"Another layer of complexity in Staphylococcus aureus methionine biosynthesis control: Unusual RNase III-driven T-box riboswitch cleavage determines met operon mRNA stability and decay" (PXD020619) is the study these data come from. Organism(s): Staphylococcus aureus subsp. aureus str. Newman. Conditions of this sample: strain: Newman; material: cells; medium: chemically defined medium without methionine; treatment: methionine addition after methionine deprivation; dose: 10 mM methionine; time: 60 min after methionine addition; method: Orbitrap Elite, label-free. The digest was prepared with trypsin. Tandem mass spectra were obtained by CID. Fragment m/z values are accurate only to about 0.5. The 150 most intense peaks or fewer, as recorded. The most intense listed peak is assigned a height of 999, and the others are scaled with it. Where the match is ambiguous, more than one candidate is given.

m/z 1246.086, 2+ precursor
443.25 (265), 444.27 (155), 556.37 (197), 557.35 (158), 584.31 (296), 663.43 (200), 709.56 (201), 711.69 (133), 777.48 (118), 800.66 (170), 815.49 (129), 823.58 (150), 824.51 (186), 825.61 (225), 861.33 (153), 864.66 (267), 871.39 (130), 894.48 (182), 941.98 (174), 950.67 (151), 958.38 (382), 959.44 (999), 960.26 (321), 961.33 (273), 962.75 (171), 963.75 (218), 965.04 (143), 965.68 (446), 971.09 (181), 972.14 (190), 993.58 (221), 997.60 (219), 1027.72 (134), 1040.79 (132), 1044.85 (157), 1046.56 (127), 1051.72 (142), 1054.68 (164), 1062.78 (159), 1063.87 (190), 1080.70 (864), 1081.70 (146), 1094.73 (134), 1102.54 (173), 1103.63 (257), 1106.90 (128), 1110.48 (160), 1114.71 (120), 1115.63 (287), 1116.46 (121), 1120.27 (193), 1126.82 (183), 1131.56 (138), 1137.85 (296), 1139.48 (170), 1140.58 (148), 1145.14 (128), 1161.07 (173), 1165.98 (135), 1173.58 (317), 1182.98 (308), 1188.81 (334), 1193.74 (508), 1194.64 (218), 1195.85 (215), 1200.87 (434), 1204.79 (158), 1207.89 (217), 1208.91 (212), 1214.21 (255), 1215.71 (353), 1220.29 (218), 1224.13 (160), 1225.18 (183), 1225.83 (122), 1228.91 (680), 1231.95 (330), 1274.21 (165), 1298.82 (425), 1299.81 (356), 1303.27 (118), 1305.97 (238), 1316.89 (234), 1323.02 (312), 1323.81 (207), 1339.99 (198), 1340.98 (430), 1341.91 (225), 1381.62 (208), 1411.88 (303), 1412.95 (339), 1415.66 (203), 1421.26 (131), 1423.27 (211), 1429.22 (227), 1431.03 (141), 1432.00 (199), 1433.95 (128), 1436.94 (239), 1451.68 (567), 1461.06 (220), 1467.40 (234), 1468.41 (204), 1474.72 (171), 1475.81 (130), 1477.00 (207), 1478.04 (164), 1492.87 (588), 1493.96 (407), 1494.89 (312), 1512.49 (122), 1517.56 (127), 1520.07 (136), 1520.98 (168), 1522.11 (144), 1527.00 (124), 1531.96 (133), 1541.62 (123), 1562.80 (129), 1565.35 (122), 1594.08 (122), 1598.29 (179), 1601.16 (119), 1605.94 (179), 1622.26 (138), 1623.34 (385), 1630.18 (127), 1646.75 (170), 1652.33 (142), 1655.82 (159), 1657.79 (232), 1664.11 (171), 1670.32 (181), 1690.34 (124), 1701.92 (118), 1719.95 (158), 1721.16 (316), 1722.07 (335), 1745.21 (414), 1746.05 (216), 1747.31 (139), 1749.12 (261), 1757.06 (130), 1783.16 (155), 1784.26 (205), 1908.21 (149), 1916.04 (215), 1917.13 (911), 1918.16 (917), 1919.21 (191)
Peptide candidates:
#1 [+57.0215]-IIDNAYFEQFLDTSDEWISK (probable)
PTMs: carbamidomethylation on the N-terminus | Formula: C114H163N25O38 | Calculated mass: 2490.1591 Da | Organism: Staphylococcus aureus | Precursor neutral mass: 2490.157 Da | Residues whose order the peaks leave open: I1-F7, E8-Q9, D15-K20
Explained peaks:
777.48: y6
864.66: y7
965.68: y8
1080.70: y9
1193.74: y10
1340.98: y11
894.48: b7
1298.82: b10
1411.88: b11
1527.00: b12
1081.70: y9 M+1
1194.64: y10 M+1
1299.81: b10 M+1
1341.91: y11 M+1